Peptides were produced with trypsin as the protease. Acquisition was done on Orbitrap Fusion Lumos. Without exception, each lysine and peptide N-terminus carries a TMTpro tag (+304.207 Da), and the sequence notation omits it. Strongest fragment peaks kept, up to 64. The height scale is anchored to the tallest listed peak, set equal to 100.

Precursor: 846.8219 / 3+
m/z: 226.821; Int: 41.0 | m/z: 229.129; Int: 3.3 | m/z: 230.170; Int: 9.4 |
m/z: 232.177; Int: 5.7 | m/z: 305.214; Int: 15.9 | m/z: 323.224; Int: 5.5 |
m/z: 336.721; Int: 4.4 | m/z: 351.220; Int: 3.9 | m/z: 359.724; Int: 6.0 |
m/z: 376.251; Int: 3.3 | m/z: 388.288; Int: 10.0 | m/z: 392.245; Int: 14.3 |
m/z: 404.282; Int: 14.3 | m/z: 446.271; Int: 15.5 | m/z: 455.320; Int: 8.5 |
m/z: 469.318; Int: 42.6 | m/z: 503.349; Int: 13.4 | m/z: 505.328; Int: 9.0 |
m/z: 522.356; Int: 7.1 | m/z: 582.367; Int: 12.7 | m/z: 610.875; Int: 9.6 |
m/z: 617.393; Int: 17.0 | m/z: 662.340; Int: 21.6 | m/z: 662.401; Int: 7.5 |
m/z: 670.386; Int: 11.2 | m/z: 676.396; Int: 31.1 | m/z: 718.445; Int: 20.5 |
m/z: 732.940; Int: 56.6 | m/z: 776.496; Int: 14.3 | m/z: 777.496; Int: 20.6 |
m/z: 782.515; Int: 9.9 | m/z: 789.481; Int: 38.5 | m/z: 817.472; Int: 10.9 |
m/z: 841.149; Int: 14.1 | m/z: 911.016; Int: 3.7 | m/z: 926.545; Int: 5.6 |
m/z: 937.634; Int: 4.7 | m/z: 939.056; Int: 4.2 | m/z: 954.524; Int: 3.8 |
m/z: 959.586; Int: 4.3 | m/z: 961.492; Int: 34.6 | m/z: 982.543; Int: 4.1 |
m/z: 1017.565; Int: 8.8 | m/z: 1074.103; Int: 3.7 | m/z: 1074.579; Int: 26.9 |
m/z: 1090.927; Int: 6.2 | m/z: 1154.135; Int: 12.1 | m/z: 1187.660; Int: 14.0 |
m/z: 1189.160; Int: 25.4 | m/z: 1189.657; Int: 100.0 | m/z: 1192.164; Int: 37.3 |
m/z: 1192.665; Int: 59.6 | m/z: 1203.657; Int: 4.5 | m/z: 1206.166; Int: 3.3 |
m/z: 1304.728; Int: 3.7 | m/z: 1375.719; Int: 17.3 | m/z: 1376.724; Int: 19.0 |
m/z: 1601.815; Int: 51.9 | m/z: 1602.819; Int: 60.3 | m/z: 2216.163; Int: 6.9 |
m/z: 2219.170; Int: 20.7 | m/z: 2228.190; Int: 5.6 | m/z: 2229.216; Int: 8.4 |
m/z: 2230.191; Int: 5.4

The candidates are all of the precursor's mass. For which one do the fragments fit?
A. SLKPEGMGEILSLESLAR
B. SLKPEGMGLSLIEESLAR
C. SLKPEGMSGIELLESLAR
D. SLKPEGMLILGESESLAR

Candidate D.

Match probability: 0.99
Fragment annotation:
y4	446.271
y6	662.340
y9	961.492
y10	1074.579
y11	1187.660
y13	1375.719
y15	1601.815
y16++	1017.565
y17++	1074.103
b1	392.245
b2	505.328
b3	937.634
b3++	469.318
b5++	582.367
b6++	610.875
b7++	676.396
b8++	732.940
b9++	789.481
b12++	939.056
y2-NH3	229.129
precursor-NH3+++	841.149
intact tag	305.214
y13 isotope	1376.724
y15 isotope	1602.819